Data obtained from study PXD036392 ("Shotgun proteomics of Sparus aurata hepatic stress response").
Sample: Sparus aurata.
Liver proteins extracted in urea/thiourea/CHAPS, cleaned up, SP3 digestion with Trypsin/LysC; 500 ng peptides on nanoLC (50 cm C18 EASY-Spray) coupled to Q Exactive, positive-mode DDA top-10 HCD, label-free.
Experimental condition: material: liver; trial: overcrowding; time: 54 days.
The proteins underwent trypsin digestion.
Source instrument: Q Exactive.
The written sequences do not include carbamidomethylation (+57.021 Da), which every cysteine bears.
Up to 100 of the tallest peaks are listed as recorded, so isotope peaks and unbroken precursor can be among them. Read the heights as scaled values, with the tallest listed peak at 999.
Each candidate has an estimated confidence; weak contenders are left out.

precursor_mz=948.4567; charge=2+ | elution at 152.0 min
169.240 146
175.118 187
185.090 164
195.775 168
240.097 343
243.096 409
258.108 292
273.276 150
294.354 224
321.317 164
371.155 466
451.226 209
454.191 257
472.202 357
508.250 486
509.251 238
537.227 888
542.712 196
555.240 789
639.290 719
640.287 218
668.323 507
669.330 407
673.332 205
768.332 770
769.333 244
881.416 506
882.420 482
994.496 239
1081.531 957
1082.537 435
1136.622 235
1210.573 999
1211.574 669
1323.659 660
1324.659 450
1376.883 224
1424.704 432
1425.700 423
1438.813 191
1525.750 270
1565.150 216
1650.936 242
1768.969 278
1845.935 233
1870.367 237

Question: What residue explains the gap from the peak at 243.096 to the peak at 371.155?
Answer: gap=128.059; residue=glutamine (Q); residue mass=128.059

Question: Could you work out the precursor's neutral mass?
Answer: (m/z − 1.00728) × 2 = 1894.899 Da.

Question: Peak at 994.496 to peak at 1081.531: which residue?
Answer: That is a gap of 87.035, so it matches serine (S) (residue mass 87.032).

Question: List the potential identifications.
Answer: [Acetyl]-AEQTTLESLLEMGFER
Confidence: 0.99

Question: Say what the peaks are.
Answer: 175.118 y1, 451.226 y3, 508.250 y4, 639.290 y5, 768.332 y6, 881.416 y7, 994.496 y8, 1081.531 y9, 1210.573 y10, 1323.659 y11, 1424.704 y12, 1525.750 y13, 243.096 b2, 371.155 b3, 472.202 b4, 454.191 b4-18, 555.240 b5-18, 668.323 b6-18, 240.097 EQ-18 internal, 258.108 EQ internal, 509.251 y4+i, 669.330 b6-18+i, 769.333 y6+i, 882.420 y7+i, 1082.537 y9+i, 1211.574 y10+i, 1324.659 y11+i, 1425.700 y12+i